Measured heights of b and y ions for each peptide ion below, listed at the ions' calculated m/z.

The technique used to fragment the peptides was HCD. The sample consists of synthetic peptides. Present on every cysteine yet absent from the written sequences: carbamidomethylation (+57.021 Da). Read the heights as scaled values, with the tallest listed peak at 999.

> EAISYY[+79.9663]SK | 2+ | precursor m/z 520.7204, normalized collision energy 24
    727.270=999 <y5>
    640.238=280 <y4>
    477.174=200 <y3>
    840.354=200 <y6>
    201.087=190 <b2>
    420.681=160 <y6++>
    364.139=60 <y5++>
    234.145=40 <y2>
    314.171=40 <b3>
    911.391=20 <y7>
    401.203=10 <b4>

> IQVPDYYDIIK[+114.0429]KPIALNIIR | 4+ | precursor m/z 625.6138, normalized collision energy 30
    720.412=999 <y17+++>
    242.150=779 <b2>
    909.588=709 <y8>
    811.012=480 <y13++>
    696.956=460 <y11++>
    640.414=390 <y10++>
    753.435=350 <y18+++>
    1031.588=260 <y16++>
    892.543=230 <y14++>
    974.075=230 <y15++>
    716.361=210 <b6>
    1080.115=210 <y17++>
    341.218=200 <b3>
    699.451=180 <y6>
    1037.683=170 <y9>
    515.330=160 <y4>
    455.298=100 <y8++>
    519.345=100 <y9++>
    628.414=100 <y5>
    994.452=90 <b8>
    175.119=80 <y1>
    553.298=70 <b5>
    812.535=70 <y7>
    401.287=50 <y3>
    464.973=50 <y11+++>
    502.668=50 <y12+++>
    731.882=40 <b11++>
    879.425=40 <b7>
    288.203=30 <y2>
    1279.821=30 <y10>

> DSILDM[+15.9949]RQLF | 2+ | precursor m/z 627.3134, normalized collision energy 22
    544.774=999 <b9++>
    488.232=789 <b8++>
    316.150=629 <b3>
    825.392=490 <y6>
    938.476=420 <y7>
    526.284=360 <y8++>
    166.086=270 <y1>
    279.170=270 <y2>
    429.234=270 <b4>
    469.742=270 <y7++>
    975.456=230 <b8>
    203.066=120 <b2>
    710.365=120 <y5>
    1088.541=100 <b9>
    563.330=80 <y4>
    544.261=60 <b5>
    847.398=40 <b7>
    569.800=30 <y9++>
    1051.560=30 <y8>
    407.229=20 <y3>
    691.297=20 <b6>

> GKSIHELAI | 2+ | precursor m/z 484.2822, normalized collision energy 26
    418.735=999 <b8++>
    836.462=649 <b8>
    203.139=529 <y2>
    765.425=519 <b7>
    383.216=450 <b7++>
    132.102=430 <y1>
    782.441=330 <y7>
    652.341=320 <b6>
    186.124=280 <b2>
    582.325=180 <y5>
    523.299=170 <b5>
    326.674=140 <b6++>
    386.240=60 <b4>
    445.266=40 <y4>
    316.223=30 <y3>
    695.409=30 <y6>
    262.153=20 <b5++>
    273.156=20 <b3>
    455.771=20 <y8++>

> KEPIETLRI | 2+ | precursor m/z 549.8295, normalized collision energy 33
    841.514=999 <y7>
    421.261=420 <y7++>
    631.377=270 <y5>
    970.557=140 <y8>
    744.461=110 <y6>
    258.145=100 <b2>
    502.335=100 <y4>
    288.203=20 <y2>
    401.287=20 <y3>

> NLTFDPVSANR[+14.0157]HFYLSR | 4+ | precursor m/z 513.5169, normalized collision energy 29
    730.891=999 <y12++>
    632.831=729 <y10++>
    487.597=559 <y12+++>
    788.405=549 <y13++>
    525.939=160 <y13+++>
    682.365=150 <y11++>
    228.134=130 <b2>
    589.315=90 <y9++>
    505.256=80 <b13+++>
    608.644=80 <y15+++>
    574.962=60 <y14+++>
    861.939=60 <y14++>
    538.298=40 <y4>
    375.235=30 <y3>
    422.223=30 <y10+++>
    553.796=30 <y8++>
    175.119=20 <y1>
    329.182=20 <b3>
    591.277=20 <b5>
    685.367=20 <y5>
    822.426=20 <y6>
    895.455=20 <b15++>
    455.246=10 <y11+++>

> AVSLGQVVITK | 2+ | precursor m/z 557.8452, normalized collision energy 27
    944.578=999 <y9>
    744.461=849 <y7>
    171.113=430 <b2>
    258.145=220 <b3>
    857.545=190 <y8>
    472.792=120 <y9++>
    248.160=110 <y2>
    361.245=110 <y3>
    687.440=90 <y6>
    460.313=80 <y4>
    559.381=80 <y5>
    147.113=40 <y1>
    429.276=30 <y8++>
    522.327=30 <y10++>
    371.229=20 <b4>
    655.377=20 <b7>
    754.446=20 <b8>
    428.250=10 <b5>
    556.309=10 <b6>